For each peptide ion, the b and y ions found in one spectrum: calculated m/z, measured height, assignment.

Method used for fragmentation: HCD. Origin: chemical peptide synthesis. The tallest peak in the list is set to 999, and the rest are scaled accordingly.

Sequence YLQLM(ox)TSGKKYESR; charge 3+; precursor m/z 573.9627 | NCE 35
<peak mz="175.119" i="202"/> <y1>
<peak mz="262.151" i="898"/> <y2>
<peak mz="277.155" i="393"/> <b2>
<peak mz="341.680" i="45"/> <y5 2+>
<peak mz="391.194" i="202"/> <y3>
<peak mz="405.213" i="146"/> <b3>
<peak mz="405.727" i="45"/> <y6 2+>
<peak mz="434.238" i="90"/> <y7 2+>
<peak mz="477.754" i="281"/> <y8 2+>
<peak mz="518.297" i="11"/> <b4>
<peak mz="519.768" i="79"/> <b9 2+>
<peak mz="528.278" i="359"/> <y9 2+>
<peak mz="554.257" i="528"/> <y4>
<peak mz="601.795" i="460"/> <y10 2+>
<peak mz="658.337" i="674"/> <y11 2+>
<peak mz="665.333" i="34"/> <b5>
<peak mz="682.352" i="999"/> <y5>
<peak mz="722.367" i="449"/> <y12 2+>
<peak mz="778.909" i="191"/> <y13 2+>
<peak mz="810.447" i="101"/> <y6>
<peak mz="867.468" i="281"/> <y7>
<peak mz="954.500" i="359"/> <y8>
<peak mz="1038.529" i="34"/> <b9>
<peak mz="1055.548" i="449"/> <y9>
<peak mz="1202.583" i="90"/> <y10>
<peak mz="1315.667" i="22"/> <y11>

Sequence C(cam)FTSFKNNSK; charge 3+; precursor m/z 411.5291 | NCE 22
<peak mz="147.113" i="41"/> <y1>
<peak mz="234.145" i="21"/> <y2>
<peak mz="295.666" i="51"/> <y5 2+>
<peak mz="308.106" i="93"/> <b2>
<peak mz="348.188" i="21"/> <y3>
<peak mz="369.201" i="93"/> <y6 2+>
<peak mz="386.178" i="10"/> <b6 2+>
<peak mz="409.154" i="41"/> <b3>
<peak mz="412.717" i="340"/> <y7 2+>
<peak mz="462.231" i="175"/> <y4>
<peak mz="463.241" i="999"/> <y8 2+>
<peak mz="496.186" i="31"/> <b4>
<peak mz="500.221" i="21"/> <b8 2+>
<peak mz="536.775" i="402"/> <y9 2+>
<peak mz="543.737" i="31"/> <b9 2+>
<peak mz="590.326" i="72"/> <y5>
<peak mz="737.394" i="31"/> <y6>
<peak mz="824.426" i="31"/> <y7>

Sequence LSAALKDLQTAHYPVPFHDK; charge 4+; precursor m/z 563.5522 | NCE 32
<peak mz="147.113" i="90"/> <y1>
<peak mz="201.123" i="360"/> <b2>
<peak mz="262.140" i="160"/> <y2>
<peak mz="272.160" i="20"/> <b3>
<peak mz="322.164" i="130"/> <y5 2+>
<peak mz="343.198" i="70"/> <b4>
<peak mz="399.199" i="200"/> <y3>
<peak mz="417.235" i="10"/> <b12 3+>
<peak mz="420.224" i="40"/> <y7 2+>
<peak mz="501.756" i="60"/> <y8 2+>
<peak mz="546.267" i="80"/> <y4>
<peak mz="569.314" i="220"/> <b16 3+>
<peak mz="570.285" i="70"/> <y9 2+>
<peak mz="599.309" i="60"/> <y15 3+>
<peak mz="605.804" i="20"/> <y10 2+>
<peak mz="625.349" i="250"/> <b12 2+>
<peak mz="637.004" i="80"/> <y16 3+>
<peak mz="643.320" i="999"/> <y5>
<peak mz="656.328" i="90"/> <y11 2+>
<peak mz="660.683" i="150"/> <y17 3+>
<peak mz="684.362" i="420"/> <y18 3+>
<peak mz="699.404" i="60"/> <b7>
<peak mz="706.880" i="170"/> <b13 2+>
<peak mz="713.372" i="629"/> <y19 3+>
<peak mz="742.388" i="50"/> <y6>
<peak mz="755.407" i="20"/> <b14 2+>
<peak mz="776.899" i="70"/> <y13 2+>
<peak mz="804.941" i="40"/> <b15 2+>
<peak mz="834.412" i="240"/> <y14 2+>
<peak mz="839.441" i="819"/> <y7>
<peak mz="898.460" i="180"/> <y15 2+>
<peak mz="955.002" i="40"/> <y16 2+>
<peak mz="990.521" i="20"/> <y17 2+>
<peak mz="1002.504" i="180"/> <y8>
<peak mz="1112.631" i="50"/> <b11>
<peak mz="1139.563" i="20"/> <y9>
<peak mz="1249.690" i="10"/> <b12>
<peak mz="1311.648" i="10"/> <y11>